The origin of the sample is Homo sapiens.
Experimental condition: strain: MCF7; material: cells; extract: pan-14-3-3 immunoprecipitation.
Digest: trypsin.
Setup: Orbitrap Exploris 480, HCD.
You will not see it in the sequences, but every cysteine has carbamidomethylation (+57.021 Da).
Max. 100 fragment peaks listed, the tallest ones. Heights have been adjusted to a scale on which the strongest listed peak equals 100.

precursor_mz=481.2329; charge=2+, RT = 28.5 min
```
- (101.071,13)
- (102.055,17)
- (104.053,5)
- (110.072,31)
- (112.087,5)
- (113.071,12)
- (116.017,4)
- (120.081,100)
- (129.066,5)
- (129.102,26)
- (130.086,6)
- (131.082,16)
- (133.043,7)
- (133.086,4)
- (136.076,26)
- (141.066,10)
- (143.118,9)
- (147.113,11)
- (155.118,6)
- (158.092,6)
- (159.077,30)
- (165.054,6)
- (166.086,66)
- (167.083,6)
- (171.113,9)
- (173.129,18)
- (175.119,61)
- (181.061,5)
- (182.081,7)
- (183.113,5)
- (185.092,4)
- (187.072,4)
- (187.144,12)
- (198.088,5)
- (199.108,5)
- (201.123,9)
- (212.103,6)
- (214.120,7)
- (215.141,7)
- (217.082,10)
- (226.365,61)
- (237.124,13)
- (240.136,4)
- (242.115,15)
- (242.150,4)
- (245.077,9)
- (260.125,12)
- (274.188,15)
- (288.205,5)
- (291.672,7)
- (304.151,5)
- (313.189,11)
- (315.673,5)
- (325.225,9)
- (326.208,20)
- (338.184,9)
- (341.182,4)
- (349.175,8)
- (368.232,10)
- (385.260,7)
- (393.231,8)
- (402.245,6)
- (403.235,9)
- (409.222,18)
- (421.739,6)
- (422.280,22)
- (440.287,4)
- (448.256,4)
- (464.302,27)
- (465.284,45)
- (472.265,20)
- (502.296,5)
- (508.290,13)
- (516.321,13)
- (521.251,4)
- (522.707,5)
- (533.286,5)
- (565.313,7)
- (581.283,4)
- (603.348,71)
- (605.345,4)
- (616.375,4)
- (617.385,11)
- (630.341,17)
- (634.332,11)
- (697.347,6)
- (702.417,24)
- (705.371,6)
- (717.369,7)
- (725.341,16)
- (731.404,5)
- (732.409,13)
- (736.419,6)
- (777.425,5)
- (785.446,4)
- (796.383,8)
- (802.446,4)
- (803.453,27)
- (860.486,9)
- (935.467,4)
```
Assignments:
ion	m/z
y1	166.086
y2	237.124
b2	201.123
b3	338.184
b4	409.222
b5	508.290
b6	565.313
b7	725.341
b8	796.383
b2-18	183.113
a2	173.129
a7	697.347
immonium H	110.072
immonium F	120.081
immonium C(cam)	133.043
Proposed peptides:
* LSHAVGCAF | 99%
Modified residues: only the fixed ones; Molecular formula: C42H64N12O12S; Mass error: +2.6 ppm; Intensity explained: 25%; Bonds covered: 7 of 8; Measured neutral mass: 960.451 Da